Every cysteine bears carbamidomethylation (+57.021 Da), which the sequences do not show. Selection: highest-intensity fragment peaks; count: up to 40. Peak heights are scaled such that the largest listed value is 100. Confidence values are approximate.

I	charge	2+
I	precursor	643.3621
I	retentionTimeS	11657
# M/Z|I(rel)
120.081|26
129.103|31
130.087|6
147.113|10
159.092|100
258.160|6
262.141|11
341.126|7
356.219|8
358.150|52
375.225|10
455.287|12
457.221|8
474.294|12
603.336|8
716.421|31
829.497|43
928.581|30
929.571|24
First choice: NGWVLLEVLDK
Assignment confidence: tentative, 50%
Other possibilities: NGWVLLEVIDK - tentative, 50%
Mass alone cannot separate the I and L versions.
Marked peaks (top candidate):
* 159.092 = imm(W)
* 358.150 = b3+
* 716.421 = y6+
* 129.103 = y1-H2O+
* 928.581 = y8+
* 474.294 = y4+
* 455.287 = VLLE internal
* 262.141 = y2+
* 375.225 = y3+
* 147.113 = y1+
* 457.221 = b4+
* 356.219 = LLE internal
* 603.336 = y5+
* 341.126 = b3-NH3+
* 130.087 = y1-NH3+

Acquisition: Enzyme: trypsin. Data were collected on Q Exactive.